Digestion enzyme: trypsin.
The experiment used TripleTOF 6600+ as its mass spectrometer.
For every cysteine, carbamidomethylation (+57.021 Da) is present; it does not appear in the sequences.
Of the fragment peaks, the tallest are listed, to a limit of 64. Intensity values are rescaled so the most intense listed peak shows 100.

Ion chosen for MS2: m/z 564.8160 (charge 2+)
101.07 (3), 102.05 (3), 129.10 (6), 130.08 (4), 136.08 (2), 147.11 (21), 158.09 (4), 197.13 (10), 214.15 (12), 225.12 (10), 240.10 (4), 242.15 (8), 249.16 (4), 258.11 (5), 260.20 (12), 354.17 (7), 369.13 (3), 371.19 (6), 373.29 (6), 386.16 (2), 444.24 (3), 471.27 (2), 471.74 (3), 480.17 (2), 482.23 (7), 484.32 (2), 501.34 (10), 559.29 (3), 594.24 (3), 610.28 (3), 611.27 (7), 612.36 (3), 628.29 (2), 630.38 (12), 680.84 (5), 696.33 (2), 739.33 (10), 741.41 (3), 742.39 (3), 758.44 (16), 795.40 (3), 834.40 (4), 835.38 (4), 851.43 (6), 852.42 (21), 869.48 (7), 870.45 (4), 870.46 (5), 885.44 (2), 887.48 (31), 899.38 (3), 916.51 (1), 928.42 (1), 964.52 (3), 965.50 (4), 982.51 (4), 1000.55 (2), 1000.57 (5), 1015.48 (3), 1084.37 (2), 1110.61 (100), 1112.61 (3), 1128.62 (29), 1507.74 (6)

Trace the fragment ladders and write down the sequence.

The precursor appears at m/z 564.8160 with charge 2+; its neutral mass is 1127.617 Da.

In the y series, reading runs from the C-terminus and begins at water plus a proton (19.018):
y1 147.11: +128.09 = K
y2 260.20: +113.09 = L/I
y3 373.29: +113.09 = L/I
y4 501.34: +128.05 = Q
y5 630.38: +129.04 = E
y6 758.44: +128.06 = Q
y7 887.48: +129.04 = E
y8 1000.57: +113.09 = L/I
From the final y ion to the full peptide (MH+): 128.05 = Q

From a start of one proton (1.007), the b ions read from the N-terminal end:
b2 242.15: +241.14 = possibly L/I + Q (order not shown)
b3 371.19: +129.04 = E
b5 628.29: +257.10 = possibly A + W, or C(+57.02) + P, or E + Q (order not shown)
b ion 982.51: +354.22 = a stretch that the mass alone does not identify
The gap from the last b ion to the whole peptide (MH+, less water) is 128.10, which corresponds to K

Peptide match QLEQEQLIK; calc. mass 1127.619 Da. The steps do not tell L from I, so the letters chosen there are not shown by the ladders.

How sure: 0.99
Fragment ions: y1 +K 147.11, y2 +I 260.20, y3 +L 373.29, y4 +Q 501.34, y5 +E 630.38, y6 +Q 758.44, y7 +E 887.48, y7^2 444.24, y8 +L 1000.57, b2 +QL 242.15, b3 +E 371.19, b5 +QE 628.29, b8 +QLI 982.51, y4-17 484.32, y6-17 741.41, y7-18 869.48, y7-17 870.46, b2-17 225.12, b3-17 354.17, b4-17 482.23, b5-18 610.28, b5-17 611.27, b6-17 739.33, b7-18 851.43, b7-17 852.42, b8-18 964.52, b8-17 965.50, a2 214.15, p 1128.62, internal-EQ-18 240.10, internal-EQ 258.11, internal-QEQ 386.16, E immonium 102.05